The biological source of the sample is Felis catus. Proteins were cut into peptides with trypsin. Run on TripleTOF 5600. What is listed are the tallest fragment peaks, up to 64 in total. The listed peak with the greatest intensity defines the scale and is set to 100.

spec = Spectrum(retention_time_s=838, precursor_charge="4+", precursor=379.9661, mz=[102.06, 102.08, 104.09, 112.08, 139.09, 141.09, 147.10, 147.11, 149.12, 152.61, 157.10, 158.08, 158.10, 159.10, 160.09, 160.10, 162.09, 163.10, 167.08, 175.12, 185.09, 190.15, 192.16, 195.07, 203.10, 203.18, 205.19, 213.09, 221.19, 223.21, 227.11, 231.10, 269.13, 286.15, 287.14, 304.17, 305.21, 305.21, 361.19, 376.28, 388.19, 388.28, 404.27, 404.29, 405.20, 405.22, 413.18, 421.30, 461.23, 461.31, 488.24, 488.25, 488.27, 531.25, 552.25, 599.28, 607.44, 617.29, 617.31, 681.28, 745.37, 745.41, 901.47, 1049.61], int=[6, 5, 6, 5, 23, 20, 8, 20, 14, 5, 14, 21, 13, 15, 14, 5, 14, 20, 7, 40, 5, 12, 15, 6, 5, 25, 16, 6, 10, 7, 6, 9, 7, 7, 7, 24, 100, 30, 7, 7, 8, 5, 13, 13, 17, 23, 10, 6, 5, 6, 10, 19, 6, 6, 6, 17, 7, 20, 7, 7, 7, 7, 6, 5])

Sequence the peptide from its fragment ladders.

Taking the precursor at m/z 379.9661 with its charge of 4+, we get a neutral mass of 1515.835 Da.

y series | from C-terminus | start H2O + H+ (19.018):
y1 175.12: +156.10 = R
y2 304.17: +129.05 = E
y3 405.20: +101.03 = T
y4 552.25: +147.05 = M(+15.99)
y5 681.28: +129.03 = E
What remains between the final y ion and the whole peptide (MH+)? 835.56 = possibly K(+304.21) + V, after taking off the terminal +304.21

Putting the steps together: [gap 835.56]EM[+15.9949]TER. This is not a full sequence.

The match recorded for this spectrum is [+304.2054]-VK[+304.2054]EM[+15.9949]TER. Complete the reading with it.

- [+304.2054]-VK[+304.2054]: calculated 835.574, observed 835.56
Total: 1515.854 Da calculated, 1515.835 Da from the precursor.

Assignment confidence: 0.99
Ions assigned: 175.12 y1; 304.17 y2; 617.29 y5-CH4SO; 405.20 y3; 404.29 b1; 376.28 a1; 287.14 y2-NH3; 286.15 y2-H2O; 681.28 y5; 102.06 immonium E; 552.25 y4